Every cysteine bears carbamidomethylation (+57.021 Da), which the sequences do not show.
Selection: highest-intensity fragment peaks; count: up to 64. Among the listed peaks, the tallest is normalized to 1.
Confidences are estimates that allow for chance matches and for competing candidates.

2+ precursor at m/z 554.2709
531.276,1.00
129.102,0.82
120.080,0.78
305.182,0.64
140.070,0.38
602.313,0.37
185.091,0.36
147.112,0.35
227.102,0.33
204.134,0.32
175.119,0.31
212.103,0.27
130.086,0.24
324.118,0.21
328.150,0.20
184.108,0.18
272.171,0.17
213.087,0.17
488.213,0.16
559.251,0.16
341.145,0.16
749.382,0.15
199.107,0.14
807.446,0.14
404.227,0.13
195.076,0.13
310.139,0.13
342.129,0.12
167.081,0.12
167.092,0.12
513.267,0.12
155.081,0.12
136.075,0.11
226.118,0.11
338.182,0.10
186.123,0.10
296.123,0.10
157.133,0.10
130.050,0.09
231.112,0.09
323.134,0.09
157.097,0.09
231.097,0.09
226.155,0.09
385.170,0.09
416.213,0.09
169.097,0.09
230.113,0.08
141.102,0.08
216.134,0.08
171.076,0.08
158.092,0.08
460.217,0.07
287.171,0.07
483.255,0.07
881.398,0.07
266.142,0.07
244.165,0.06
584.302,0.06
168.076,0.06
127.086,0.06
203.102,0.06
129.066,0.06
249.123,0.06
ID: QTEFAPETGK - confident
Modified residues: none
Theoretical neutral mass: 1106.5244 Da
Precursor error: +2.6 ppm
Taxon: Homo sapiens
Stretches of unproven order: Q1-T2, P6-E7
Interpreted peaks: 120.080 imm. F, 129.102 y1-18, 130.086 y1-17, 141.102 int. AP-28, 147.112 y1, 169.097 int. AP, 186.123 y2-18, 199.107 int. PE-28, 203.102 int. TE-28, 204.134 y2, 212.103 b2-18, 213.087 b2-17, 227.102 int. PE, 230.113 b2, 231.097 int. TE, 266.142 y5^2, 287.171 y3-18, 305.182 y3, 310.139 int. PET-18, 328.150 int. PET, 341.145 b3-18, 342.129 b3-17, 385.170 int. PETG, 416.213 y4-18, 488.213 b4-18, 513.267 y5-18, 531.276 y5, 559.251 b5-18, 584.302 y6-18, 602.313 y6, 749.382 y7

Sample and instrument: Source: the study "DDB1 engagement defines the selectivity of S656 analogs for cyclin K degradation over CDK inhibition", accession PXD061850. This sample is of Homo sapiens origin. Sample conditions: strain: OCI-AML5; material: cells. The digest was prepared with trypsin. Note that the data were acquired on Q Exactive HF with HCD fragmentation.